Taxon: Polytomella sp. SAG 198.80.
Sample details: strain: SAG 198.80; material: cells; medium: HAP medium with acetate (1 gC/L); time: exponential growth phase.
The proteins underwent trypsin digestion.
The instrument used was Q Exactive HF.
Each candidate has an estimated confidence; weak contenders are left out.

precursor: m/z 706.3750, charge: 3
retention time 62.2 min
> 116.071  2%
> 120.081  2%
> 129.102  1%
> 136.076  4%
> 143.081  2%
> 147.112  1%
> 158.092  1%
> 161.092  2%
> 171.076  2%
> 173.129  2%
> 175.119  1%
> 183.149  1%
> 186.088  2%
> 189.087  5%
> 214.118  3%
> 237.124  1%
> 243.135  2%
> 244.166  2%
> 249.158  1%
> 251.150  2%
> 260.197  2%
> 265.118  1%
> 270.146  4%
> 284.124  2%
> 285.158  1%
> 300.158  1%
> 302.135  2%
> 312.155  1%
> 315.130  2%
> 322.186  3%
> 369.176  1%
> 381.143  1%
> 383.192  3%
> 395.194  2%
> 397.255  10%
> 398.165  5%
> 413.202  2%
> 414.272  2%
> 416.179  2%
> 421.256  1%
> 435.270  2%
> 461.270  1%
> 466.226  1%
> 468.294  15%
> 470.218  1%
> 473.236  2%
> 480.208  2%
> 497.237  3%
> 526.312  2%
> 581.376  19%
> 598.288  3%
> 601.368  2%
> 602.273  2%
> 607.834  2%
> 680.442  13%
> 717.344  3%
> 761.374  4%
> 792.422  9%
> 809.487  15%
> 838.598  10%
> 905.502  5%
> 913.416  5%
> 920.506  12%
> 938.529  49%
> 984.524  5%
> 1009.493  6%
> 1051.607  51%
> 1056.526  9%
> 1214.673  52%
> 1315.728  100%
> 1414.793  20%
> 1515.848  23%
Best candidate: STVNAETVTYLEEVIAHLK
Certainty: 0.99
Not ruled out: none found
Modified residues: none
Chemical formula: C94H153N23O32
Precursor mass error: -1.0 ppm
Share of listed intensity explained: 81%
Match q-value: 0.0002
Protein match: Pumilio domain-containing protein NOP9 (PPAR00522_LOCUS7727, A0A7S0UYJ8)
Residues the ladder does not order: S1-T2, V3-A5
Labelled peaks:
  129.10 y1-H2O
  136.08 immonium Y
  147.11 y1
  158.09 internal NA-CO
  161.09 a2
  171.08 b2-H2O
  186.09 internal NA
  189.09 b2
  214.12 internal VN
  237.12 internal TY-CO
  243.14 internal LE
  251.15 internal HL
  260.20 y2
  265.12 internal TY
  270.15 b3-H2O
  284.12 internal AET-H2O
  285.16 internal VNA
  302.14 internal AET
  315.13 internal NAE
  322.19 internal IAH
  397.26 y3
  416.18 internal NAET
  421.26 internal VIAH
  435.27 internal IAHL
  468.29 y4
  473.24 b5
  526.31 y9^2
  581.38 y5
  602.27 b6
  607.83 y10^2
  680.44 y6
  809.49 y7
  920.51 y8-H2O
  938.53 y8
  1051.61 y9
  1214.67 y10
  1315.73 y11
  1414.79 y12
  1515.85 y13